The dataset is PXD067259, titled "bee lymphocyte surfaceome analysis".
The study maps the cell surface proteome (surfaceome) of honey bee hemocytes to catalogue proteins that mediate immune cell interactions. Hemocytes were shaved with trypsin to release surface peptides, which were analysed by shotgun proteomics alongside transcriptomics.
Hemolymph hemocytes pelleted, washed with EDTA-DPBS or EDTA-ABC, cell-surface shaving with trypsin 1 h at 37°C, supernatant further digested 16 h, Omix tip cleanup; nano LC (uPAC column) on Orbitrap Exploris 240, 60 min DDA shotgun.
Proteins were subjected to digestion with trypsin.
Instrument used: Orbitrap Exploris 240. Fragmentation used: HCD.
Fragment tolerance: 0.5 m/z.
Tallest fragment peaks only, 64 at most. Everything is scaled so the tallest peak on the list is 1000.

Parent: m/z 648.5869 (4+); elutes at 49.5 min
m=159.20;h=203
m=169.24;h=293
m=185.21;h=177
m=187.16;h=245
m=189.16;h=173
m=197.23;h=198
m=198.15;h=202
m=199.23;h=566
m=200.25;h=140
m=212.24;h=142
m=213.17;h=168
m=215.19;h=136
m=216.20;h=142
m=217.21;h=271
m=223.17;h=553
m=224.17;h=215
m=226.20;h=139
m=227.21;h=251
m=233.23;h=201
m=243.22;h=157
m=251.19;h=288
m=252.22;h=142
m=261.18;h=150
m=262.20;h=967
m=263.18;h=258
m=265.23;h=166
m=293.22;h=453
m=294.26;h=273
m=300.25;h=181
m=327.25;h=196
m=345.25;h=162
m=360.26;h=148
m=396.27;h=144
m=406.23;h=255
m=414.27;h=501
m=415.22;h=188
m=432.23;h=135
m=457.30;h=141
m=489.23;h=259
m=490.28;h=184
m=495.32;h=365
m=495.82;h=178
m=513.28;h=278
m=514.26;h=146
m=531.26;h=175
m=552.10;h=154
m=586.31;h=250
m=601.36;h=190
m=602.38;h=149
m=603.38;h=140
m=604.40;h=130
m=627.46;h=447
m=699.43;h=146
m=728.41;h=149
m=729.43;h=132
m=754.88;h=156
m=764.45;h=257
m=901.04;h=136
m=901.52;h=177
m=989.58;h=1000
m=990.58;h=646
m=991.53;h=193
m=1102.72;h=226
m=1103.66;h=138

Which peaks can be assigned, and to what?
262.20  y2 +SR
627.46  y5 +HLD
764.45  y6 +H
989.58  y8 +PQ
495.32  y8++
1102.72  y9 +L
552.10  y9++
901.04  y15++
217.21  b2 +DT
345.25  b3 +Q
432.23  b4 +S
531.26  b5 +V
360.26  y3-NH3
199.23  b2-H2O
327.25  b3-H2O
414.27  b4-H2O
513.28  b5-H2O
189.16  a2 or y3++
990.58  y8 iso1
1103.66  y9 iso1

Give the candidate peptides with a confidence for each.
* DTQSVIFPPVYEILPQHHLDSR - secure

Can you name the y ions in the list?
y2, y5, y6, y8, y9 and y15.

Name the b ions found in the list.
b2, b3, b4 and b5.

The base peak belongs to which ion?
m/z 989.58 is due to y8, that is, the last 8 residues (PQHHLDSR), charge 1+.